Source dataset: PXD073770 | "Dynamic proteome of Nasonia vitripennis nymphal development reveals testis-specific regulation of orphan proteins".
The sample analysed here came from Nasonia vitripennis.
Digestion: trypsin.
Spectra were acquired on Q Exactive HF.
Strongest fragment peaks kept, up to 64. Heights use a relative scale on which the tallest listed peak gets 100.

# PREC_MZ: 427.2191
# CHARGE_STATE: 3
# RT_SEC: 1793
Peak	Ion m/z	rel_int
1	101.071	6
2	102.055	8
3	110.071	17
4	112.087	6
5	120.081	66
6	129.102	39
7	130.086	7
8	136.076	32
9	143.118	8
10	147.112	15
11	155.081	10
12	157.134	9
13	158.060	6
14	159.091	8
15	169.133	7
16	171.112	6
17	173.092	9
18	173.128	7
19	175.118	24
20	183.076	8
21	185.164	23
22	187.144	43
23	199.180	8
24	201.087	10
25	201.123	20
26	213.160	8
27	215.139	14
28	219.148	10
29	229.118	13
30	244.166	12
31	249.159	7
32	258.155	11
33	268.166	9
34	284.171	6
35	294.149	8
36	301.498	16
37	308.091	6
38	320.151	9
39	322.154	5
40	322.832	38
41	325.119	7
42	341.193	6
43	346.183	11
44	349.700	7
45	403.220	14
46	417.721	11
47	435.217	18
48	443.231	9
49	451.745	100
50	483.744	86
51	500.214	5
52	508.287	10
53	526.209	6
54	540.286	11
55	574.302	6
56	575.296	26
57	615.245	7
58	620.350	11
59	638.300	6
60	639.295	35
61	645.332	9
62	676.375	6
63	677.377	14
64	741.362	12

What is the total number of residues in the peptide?
It has 10 residues.

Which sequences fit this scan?
EAIPVRYEM[Oxidation]R
Confidence: very strong, 98%

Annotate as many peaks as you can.
451.745 [y7-CH4SO++], 483.744 [y7++], 322.832 [y7+++], 136.076 [Imm-Y], 175.118 [y1], 435.217 [y6++], 403.220 [y6-CH4SO++], 258.155 [y2-CH4SO], 540.286 [y8++], 508.287 [y8-CH4SO++], 201.087 [b2], 173.092 [a2], 645.332 [int(PVRYE)], 102.055 [a1], 183.076 [b2-H2O], 112.087 [Imm-R-NH3], 322.154 [y2]